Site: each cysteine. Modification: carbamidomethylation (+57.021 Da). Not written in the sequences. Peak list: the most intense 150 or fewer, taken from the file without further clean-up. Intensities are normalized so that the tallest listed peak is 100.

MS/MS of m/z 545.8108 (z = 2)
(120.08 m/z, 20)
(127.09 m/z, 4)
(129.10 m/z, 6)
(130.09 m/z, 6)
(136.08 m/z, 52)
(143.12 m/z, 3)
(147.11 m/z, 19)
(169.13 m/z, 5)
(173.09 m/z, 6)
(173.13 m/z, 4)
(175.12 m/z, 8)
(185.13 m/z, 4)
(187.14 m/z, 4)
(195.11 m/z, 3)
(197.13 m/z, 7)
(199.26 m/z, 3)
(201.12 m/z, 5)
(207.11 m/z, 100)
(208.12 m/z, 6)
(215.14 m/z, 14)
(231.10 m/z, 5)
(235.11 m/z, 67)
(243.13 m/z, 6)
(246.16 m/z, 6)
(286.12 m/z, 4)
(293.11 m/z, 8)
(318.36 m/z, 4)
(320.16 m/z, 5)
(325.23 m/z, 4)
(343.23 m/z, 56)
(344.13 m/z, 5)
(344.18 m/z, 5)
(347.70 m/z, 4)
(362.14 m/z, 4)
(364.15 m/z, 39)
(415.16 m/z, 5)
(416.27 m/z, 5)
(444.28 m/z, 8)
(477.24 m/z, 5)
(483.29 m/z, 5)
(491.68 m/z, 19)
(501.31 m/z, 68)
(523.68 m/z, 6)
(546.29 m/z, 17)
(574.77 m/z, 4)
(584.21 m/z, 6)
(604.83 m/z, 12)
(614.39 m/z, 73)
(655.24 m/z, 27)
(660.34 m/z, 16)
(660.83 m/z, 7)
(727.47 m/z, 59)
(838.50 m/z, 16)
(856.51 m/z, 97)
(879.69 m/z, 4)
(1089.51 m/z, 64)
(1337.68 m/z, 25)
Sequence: AYEILGTPVK (very high)
PTMs: none
Monoisotopic mass: 1089.6070 Da
Share of listed intensity explained: 69%
Cleavages seen: 7 of 9
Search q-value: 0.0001
Measured neutral mass: 1089.607 Da
Peak identities: y1-H2O (129.10); y1-NH3 (130.09); Y immonium (136.08); y1 (147.11); int PV-CO (169.13); int PV (197.13); a2 (207.11); a2 isotope (208.12); int EI-CO (215.14); b2 (235.11); int EI (243.13); int YE (293.11); y3-H2O (325.23); y3 (343.23); b3 (364.15); y4 (444.28); b4 (477.24); y5-H2O (483.29); y5 (501.31); y6 (614.39); y7 (727.47); y8-H2O (838.50); y8 (856.51)

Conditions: The study covers Spodoptera frugiperda and Trichoplusia ni. Conditions of this sample: strain: High Five; material: cells; extract: tryptic peptides, high pH reversed-phase prefractionated; method: MaxQuant Andromeda peak list, HCD FTMS. The proteins had been digested by trypsin. Peaks come from MaxQuant's processed lists, in which most multiply charged fragments are given as 1+.